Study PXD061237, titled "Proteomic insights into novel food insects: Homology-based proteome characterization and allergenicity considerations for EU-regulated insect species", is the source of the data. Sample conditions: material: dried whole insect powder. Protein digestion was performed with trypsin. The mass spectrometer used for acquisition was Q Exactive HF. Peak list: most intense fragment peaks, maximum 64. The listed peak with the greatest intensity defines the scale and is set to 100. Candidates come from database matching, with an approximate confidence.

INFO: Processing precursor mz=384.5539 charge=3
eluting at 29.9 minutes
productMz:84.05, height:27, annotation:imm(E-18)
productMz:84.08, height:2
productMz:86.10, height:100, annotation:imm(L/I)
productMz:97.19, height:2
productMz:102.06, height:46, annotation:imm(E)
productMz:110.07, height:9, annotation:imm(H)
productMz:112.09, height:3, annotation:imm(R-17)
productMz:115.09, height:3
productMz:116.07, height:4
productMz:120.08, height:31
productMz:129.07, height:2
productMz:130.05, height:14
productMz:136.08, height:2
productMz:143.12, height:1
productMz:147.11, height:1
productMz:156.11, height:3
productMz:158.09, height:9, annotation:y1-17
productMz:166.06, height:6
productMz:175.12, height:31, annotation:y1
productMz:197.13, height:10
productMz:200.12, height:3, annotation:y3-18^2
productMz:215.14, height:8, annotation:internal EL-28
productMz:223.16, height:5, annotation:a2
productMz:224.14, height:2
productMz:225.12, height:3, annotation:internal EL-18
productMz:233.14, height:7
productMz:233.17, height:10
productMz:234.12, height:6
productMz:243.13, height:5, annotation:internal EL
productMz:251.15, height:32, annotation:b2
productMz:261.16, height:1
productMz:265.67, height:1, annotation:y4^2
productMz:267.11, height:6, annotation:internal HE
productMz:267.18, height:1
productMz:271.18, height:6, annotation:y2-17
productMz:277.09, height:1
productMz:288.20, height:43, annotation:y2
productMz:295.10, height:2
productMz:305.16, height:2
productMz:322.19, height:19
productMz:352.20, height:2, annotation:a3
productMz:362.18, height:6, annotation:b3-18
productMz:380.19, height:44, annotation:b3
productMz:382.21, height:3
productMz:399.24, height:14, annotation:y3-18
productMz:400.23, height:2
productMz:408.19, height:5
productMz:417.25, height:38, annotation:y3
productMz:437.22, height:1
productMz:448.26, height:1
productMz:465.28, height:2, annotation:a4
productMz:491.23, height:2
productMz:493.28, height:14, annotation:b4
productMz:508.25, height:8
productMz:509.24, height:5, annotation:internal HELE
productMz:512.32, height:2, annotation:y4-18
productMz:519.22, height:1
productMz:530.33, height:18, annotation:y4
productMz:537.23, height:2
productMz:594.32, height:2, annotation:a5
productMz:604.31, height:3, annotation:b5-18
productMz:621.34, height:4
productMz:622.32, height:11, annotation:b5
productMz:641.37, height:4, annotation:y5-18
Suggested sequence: LHELEIELR
Confidence: confident
Competing matches: none
Share of listed intensity explained: 76%
Cleavages seen: 7 of 8
From protein: Myosin tail domain-containing protein (HERILL_LOCUS5819, A0A7R8UL03)